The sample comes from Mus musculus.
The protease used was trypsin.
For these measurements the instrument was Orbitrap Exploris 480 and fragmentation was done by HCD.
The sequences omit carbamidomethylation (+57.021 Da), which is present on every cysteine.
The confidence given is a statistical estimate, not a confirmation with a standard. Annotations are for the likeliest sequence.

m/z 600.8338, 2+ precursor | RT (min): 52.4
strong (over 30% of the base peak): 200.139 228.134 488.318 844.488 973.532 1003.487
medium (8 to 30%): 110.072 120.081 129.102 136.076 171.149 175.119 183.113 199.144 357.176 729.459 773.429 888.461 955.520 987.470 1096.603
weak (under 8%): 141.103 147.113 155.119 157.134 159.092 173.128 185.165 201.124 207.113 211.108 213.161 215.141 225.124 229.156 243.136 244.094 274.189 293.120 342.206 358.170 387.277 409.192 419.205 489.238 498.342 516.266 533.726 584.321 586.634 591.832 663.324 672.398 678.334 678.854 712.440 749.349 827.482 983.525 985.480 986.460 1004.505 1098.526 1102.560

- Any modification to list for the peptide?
  No modification to report.

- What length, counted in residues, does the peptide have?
  Residues: 10.

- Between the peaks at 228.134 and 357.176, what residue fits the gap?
  Between the peaks lies a gap of 129.042, matching glutamate (E), for which the residue mass is 129.043.

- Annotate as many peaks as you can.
  175.119  y1
274.189  y2
488.318  y4
729.459  y6
844.488  y7
973.532  y8
228.134  b2
357.176  b3
712.440  y6-NH3
955.520  y8-H2O
211.108  b2-NH3
200.139  a2
591.832  precursor-H2O²⁺
185.165  internal LV-CO
213.161  internal LV
215.141  internal IT
225.124  internal LE-H2O
243.136  internal LE
244.094  internal DQ

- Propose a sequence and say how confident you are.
  NLEDQITLVR, 99%

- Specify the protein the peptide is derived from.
  Syncoilin (Sync, Q9EPM5), residues 380 to 389.

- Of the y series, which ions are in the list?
  y1, y2, y4, y6, y7 and y8.

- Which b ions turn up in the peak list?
  b2 and b3.

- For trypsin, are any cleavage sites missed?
  No, none.